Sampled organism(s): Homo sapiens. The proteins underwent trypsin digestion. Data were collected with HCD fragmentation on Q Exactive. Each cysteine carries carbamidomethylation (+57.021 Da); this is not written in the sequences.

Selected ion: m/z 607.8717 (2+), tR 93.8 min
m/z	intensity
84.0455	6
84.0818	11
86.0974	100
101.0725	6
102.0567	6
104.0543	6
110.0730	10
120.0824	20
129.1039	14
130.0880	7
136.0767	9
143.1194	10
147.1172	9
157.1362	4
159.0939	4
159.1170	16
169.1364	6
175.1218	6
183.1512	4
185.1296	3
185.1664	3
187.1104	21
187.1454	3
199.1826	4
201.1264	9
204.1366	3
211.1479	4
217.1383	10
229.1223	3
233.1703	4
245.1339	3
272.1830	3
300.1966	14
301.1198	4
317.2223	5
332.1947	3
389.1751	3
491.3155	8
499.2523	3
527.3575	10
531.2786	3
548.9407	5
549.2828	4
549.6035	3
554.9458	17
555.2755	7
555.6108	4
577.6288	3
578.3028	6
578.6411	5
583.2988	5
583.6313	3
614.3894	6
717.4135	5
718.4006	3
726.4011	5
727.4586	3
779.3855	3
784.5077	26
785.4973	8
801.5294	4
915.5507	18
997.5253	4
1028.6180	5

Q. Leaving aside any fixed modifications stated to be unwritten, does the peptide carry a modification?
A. No reportable modification.

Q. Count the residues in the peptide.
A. 12 residues.

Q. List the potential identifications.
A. SVIMGLSPILGK
Probability correct: 99%

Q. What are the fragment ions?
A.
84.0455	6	?
84.0818	11	K-NH3 immonium
86.0974	100	L/I immonium
101.0725	6	?
102.0567	6	?
104.0543	6	M immonium
110.0730	10	?
120.0824	20	?
129.1039	14	y1-H2O
130.0880	7	y1-NH3
136.0767	9	?
143.1194	10	?
147.1172	9	y1
157.1362	4	?
159.0939	4	?
159.1170	16	a2
169.1364	6	?
175.1218	6	?
183.1512	4	int(PI-CO)
185.1296	3	?
185.1664	3	?
187.1104	21	b2
187.1454	3	?
199.1826	4	?
201.1264	9	int(LS)
204.1366	3	y2
211.1479	4	int(PI)
217.1383	10	int(IM-CO)
229.1223	3	?
233.1703	4	?
245.1339	3	int(IM)
272.1830	3	?
300.1966	14	b3
301.1198	4	?
317.2223	5	y3
332.1947	3	?
389.1751	3	?
491.3155	8	?
499.2523	3	?
527.3575	10	y5
531.2786	3	?
548.9407	5	?
549.2828	4	?
549.6035	3	?
554.9458	17	?
555.2755	7	?
555.6108	4	?
577.6288	3	?
578.3028	6	?
578.6411	5	?
583.2988	5	?
583.6313	3	?
614.3894	6	y6
717.4135	5	?
718.4006	3	?
726.4011	5	?
727.4586	3	y7
779.3855	3	?
784.5077	26	y8
785.4973	8	?
801.5294	4	?
915.5507	18	y9
997.5253	4	?
1028.6180	5	y10

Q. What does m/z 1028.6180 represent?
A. m/z 1028.6180 is assigned as y10, that is, the last 10 residues (IMGLSPILGK), charge 1+.